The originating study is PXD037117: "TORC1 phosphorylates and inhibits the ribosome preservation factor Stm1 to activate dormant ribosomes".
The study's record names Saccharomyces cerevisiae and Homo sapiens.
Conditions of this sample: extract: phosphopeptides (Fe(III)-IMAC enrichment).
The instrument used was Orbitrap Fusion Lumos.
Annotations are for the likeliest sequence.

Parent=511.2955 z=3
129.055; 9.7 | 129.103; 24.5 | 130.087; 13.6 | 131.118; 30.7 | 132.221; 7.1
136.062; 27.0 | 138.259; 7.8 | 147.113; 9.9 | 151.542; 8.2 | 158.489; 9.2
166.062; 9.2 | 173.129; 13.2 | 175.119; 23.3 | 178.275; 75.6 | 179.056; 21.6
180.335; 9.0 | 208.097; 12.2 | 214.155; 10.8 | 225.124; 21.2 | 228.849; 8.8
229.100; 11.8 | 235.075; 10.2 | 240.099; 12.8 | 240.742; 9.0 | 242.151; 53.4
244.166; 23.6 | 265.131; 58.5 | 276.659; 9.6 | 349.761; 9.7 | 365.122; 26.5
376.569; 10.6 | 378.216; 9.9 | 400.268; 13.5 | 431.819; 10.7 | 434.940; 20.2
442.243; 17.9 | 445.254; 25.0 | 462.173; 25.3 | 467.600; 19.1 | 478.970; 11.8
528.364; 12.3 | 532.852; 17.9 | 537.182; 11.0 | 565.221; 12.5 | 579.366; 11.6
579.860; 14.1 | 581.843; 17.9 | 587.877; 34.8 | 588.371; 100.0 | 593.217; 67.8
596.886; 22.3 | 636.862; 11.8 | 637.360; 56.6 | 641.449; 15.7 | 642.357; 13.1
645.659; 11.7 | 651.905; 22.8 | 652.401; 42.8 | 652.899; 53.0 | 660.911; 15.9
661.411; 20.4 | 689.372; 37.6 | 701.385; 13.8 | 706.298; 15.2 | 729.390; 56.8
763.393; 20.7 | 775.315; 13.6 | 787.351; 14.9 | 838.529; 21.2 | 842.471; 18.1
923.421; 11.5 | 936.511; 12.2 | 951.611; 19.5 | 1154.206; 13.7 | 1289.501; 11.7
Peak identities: 147.113 = y1, 244.166 = y2, 400.268 = y3, 528.364 = y4, 641.449 = y5, 936.511 = y7, 581.843 = y9^2, 242.151 = b2, 129.103 = y1-H2O, 130.087 = y1-NH3, 838.529 = y7-H3PO4, 951.611 = y8-H3PO4, 532.852 = y9-H3PO4^2, 596.886 = y10-H3PO4^2, 636.862 = y10-H2O^2, 637.360 = y10-NH3^2, 660.911 = y11-H3PO4^2, 701.385 = y11-NH3^2, 225.124 = b2-NH3, 214.155 = a2, 661.411 = y11-H3PO4^2+i
Sequences that fit:
1. IQQLLNT(ph)LKRPK | secure
Modifications: phosphorylation on T7; Formula: C65H119N20O20P; Calculated monoisotopic mass: 1530.8647 Da; Error: -0.0 ppm; Residues whose order the peaks leave open: I1-Q2, N6-T7